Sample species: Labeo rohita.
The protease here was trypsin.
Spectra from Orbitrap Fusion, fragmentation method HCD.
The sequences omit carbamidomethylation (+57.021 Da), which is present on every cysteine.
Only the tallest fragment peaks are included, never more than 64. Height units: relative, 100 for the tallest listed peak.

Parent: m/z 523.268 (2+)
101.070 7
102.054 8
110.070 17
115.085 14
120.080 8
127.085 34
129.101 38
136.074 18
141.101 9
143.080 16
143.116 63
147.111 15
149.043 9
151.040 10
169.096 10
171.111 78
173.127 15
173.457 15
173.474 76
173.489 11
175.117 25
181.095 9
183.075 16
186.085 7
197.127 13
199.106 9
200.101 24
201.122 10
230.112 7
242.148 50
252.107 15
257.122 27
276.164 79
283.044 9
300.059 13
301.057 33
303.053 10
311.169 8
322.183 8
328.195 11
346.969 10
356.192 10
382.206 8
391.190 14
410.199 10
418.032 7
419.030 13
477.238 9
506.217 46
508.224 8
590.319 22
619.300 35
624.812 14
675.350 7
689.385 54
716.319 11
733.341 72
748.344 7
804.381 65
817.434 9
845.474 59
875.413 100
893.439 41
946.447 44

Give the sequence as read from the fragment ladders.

Charge 2+ and m/z 523.268 put the neutral mass of the precursor at 1044.521 Da.

y ions in order from the C-terminus, measured from water plus a proton (19.018):
y1 175.117: +156.099 = R
y2 276.164: +101.047 = T
y3 391.190: +115.026 = D
y4 506.217: +115.027 = D
y5 619.300: +113.083 = L/I
y6 733.341: +114.041 = N
y7 804.381: +71.040 = A
y8 875.413: +71.032 = A
y9 946.447: +71.034 = A
From the final y ion to the whole peptide (MH+): 99.08 = V

Take a proton (1.007) as the start and read the b series from the N-terminus:
b2 171.111: +170.104 = tentatively A + V, or G + L/I, order unknown
b3 242.148: +71.037 = A

The matching peptide is VAAANIDDTR; 1044.520 Da is its calculated mass. Note that the steps do not separate L from I.

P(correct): 99%
Identified fragments:
int. AA-CO: 115.09
int. AA: 143.08
a(2): 143.12
b(2): 171.11
y(1): 175.12
int. AN: 186.09
b(3): 242.15
int. AAN: 257.12
y(2): 276.16
y(3): 391.19
b(5)-NH3: 410.20
y(4): 506.22
y(5): 619.30
y(6)-NH3: 716.32
y(6): 733.34
y(7): 804.38
y(8): 875.41
y(9): 946.45